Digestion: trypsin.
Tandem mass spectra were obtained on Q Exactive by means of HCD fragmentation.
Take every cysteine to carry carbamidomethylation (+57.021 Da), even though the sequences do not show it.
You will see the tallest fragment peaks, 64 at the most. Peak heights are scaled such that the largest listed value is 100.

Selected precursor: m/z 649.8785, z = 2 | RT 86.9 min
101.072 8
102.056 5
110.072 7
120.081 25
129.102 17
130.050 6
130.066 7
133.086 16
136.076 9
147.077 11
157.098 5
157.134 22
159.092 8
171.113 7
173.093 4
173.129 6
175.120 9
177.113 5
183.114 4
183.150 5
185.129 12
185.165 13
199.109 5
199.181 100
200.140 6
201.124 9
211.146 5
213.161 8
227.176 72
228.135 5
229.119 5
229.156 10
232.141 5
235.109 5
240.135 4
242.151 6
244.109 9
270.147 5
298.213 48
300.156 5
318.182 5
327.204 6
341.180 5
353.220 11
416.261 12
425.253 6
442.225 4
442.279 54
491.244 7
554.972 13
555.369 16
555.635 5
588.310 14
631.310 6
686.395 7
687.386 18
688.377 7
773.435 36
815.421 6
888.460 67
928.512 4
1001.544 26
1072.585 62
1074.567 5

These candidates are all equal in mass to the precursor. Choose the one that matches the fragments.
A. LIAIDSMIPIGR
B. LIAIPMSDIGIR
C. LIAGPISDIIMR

Pick A, LIAIDSMIPIGR. Matching b and y ions: 11 for A, 6 for B and 5 for C.

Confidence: near certain
Assignments: 157.134: IA-CO internal | 171.113: IG internal | 175.120: y1 | 183.150: IP-CO internal | 185.129: IA internal | 199.181: a2 | 201.124: ID-CO internal | 211.146: IP internal | 227.176: b2 | 229.119: ID internal | 232.141: y2 | 298.213: b3 | 300.156: AID internal | 425.253: y4-NH3 | 442.279: y4 | 555.369: y5 | 686.395: y6 | 773.435: y7 | 888.460: y8 | 1001.544: y9 | 1072.585: y10